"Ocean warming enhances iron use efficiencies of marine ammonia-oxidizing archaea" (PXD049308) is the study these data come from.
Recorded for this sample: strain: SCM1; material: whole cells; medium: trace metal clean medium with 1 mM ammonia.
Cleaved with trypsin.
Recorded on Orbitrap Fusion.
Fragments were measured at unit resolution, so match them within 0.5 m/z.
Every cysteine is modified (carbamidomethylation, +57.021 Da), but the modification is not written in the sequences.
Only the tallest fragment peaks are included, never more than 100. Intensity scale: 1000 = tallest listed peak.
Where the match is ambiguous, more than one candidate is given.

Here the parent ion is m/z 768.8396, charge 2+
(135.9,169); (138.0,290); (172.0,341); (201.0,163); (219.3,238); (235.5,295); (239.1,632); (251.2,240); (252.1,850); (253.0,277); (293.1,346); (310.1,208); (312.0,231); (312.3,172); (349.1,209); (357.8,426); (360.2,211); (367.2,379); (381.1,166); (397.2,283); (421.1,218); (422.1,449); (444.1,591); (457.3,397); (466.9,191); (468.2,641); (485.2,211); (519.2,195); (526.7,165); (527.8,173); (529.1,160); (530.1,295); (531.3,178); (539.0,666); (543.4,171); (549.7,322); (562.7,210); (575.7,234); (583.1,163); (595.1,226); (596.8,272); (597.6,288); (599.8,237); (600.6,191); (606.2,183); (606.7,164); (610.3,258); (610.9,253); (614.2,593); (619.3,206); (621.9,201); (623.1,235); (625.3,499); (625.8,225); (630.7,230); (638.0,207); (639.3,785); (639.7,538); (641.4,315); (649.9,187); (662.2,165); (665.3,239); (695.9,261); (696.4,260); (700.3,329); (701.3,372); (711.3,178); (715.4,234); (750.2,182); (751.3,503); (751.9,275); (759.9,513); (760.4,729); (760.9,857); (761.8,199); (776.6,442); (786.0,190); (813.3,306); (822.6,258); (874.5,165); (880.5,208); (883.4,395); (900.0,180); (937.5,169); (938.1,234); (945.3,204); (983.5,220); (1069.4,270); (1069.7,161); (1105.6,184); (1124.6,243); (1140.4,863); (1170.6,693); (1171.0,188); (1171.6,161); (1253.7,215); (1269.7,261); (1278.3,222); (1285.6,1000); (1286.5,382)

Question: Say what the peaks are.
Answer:
252.1	b2
349.1	b3-H2O
367.2	b3
397.2	y3
468.2	b4 or y4
639.3	b12^2
700.3	y13^2
751.3	b7-H2O
759.9	precursor-H2O^2
883.4	y8
1069.4	b10
1140.4	b11
1170.6	y11
1285.6	y12
1286.5	y12 13C

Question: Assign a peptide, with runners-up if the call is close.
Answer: HNDTGEDNADAHLK (confidence 0.99)